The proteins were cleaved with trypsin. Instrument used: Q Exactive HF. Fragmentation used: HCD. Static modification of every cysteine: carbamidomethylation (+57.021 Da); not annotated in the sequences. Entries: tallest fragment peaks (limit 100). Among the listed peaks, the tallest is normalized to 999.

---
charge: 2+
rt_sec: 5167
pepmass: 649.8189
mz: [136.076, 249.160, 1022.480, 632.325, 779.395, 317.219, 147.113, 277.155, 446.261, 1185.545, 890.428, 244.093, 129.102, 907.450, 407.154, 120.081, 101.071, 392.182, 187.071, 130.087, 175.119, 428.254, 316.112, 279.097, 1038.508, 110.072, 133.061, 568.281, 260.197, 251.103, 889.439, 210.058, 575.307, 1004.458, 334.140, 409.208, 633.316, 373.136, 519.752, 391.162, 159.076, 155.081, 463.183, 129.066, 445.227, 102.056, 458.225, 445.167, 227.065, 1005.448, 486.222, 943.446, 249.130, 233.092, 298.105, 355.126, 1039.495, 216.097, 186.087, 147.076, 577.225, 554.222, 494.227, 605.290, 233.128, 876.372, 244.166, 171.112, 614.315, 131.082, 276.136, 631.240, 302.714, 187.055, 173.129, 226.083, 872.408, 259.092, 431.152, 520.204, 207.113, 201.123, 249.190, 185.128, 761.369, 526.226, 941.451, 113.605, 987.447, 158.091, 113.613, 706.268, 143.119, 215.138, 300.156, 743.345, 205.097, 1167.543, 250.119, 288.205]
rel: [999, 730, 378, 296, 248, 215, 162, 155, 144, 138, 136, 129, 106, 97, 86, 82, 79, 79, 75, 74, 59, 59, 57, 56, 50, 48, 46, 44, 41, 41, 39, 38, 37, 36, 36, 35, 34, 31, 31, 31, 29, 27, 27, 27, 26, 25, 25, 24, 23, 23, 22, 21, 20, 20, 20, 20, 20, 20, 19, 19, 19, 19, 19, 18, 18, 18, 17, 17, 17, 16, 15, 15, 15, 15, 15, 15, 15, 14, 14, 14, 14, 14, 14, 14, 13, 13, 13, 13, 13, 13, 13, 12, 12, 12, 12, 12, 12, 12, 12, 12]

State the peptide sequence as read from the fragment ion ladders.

Neutral mass 1297.623 Da (precursor m/z 649.8189, 2+).

Start at 19.018 (water plus a proton) and follow the y series from the C-terminus:
y1 147.113: +128.095 = K
y2 260.197: +113.084 = L/I
y3 317.219: +57.022 = G
y4 446.261: +129.042 = E
y5 575.307: +129.046 = E
y6 632.325: +57.018 = G
y7 779.395: +147.070 = F
y8 907.450: +128.055 = Q
y9 1022.480: +115.030 = D
y10 1185.545: +163.065 = Y
End of the y ladder to MH+: 113.09 = L/I

b series, N-terminal residue first, counted from a proton (1.007):
b2 277.155: +276.148 = a mass that would fit L/I + Y
b3 392.182: +115.027 = D

Answer: the peptide is IYDQFGEEGLK, with calculated mass 1297.619 Da. These steps cannot tell L from I.

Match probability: 0.99
Identified fragments:
  101.07 immonium Q
  102.06 immonium E
  120.08 immonium F
  129.10 y1-H2O
  130.09 y1-NH3
  136.08 immonium Y
  143.12 int(GL-CO)
  147.11 y1
  159.08 int(GE-CO)
  171.11 int(GL)
  187.07 int(GE)
  205.10 int(FG)
  216.10 int(DQ-CO)
  244.09 int(DQ)
  249.16 a2
  251.10 int(YD-CO)
  259.09 int(EE)
  260.20 y2
  276.14 int(QF)
  277.16 b2
  279.10 int(YD)
  298.11 int(GEE-H2O)
  300.16 int(EGL)
  316.11 int(GEE)
  317.22 y3
  334.14 int(FGE)
  373.14 int(GEEG)
  391.16 int(DQF)
  392.18 b3
  407.15 int(YDQ)
  428.25 y4-H2O
  445.23 y8-H2O++
  446.26 y4
  463.18 int(FGEE)
  554.22 int(YDQF)
  575.31 y5
  614.32 y6-H2O
  632.33 y6
  779.40 y7
  889.44 y8-H2O
  890.43 y8-NH3
  907.45 y8
  1005.45 y9-NH3
  1022.48 y9
  1185.55 y10